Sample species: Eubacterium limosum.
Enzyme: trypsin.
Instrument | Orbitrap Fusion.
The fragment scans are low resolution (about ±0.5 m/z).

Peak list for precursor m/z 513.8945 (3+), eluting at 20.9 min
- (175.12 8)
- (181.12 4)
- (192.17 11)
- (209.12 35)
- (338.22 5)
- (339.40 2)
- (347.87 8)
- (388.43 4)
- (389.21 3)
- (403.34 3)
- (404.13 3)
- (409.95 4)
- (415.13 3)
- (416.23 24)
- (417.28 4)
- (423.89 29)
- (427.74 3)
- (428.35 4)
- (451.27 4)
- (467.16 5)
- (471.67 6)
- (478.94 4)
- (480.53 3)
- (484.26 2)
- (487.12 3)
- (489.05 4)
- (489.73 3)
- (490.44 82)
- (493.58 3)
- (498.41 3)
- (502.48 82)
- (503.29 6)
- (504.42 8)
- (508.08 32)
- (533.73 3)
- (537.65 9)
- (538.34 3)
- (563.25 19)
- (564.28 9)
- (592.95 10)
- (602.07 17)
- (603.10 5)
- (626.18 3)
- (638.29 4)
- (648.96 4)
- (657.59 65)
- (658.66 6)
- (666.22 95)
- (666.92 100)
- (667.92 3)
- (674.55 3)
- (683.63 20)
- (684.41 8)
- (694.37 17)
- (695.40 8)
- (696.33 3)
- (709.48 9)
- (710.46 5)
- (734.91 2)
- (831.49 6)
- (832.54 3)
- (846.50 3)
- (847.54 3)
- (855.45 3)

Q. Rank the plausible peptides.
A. AHEELEHMC[+57.0215]LDR
Probability correct: 99%

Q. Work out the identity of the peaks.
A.
* 175.12 = y1
* 403.34 = y3
* 563.25 = y4
* 694.37 = y5
* 831.49 = y6
* 416.23 = y6(2+)
* 537.65 = y8(2+)
* 602.07 = y9(2+)
* 666.22 = y10(2+)
* 734.91 = y11(2+)
* 490.44 = y11(3+)
* 209.12 = b2
* 338.22 = b3
* 467.16 = b4
* 709.48 = b6
* 846.50 = b7
* 423.89 = b7(2+)
* 683.63 = b11(2+)
* 592.95 = y9-H2O(2+)
* 181.12 = a2
* 508.08 = precursor-H2O(3+)
* 564.28 = y4 M+1
* 695.40 = y5 M+1
* 710.46 = b6 M+1
* 832.54 = y6 M+1

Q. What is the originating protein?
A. Argininosuccinate synthase (argG, A0A1H0N1J3), residues 285 to 296.

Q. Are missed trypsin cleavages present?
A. Zero missed sites.

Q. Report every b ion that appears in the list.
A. b2, b3, b4, b6, b7 and b11.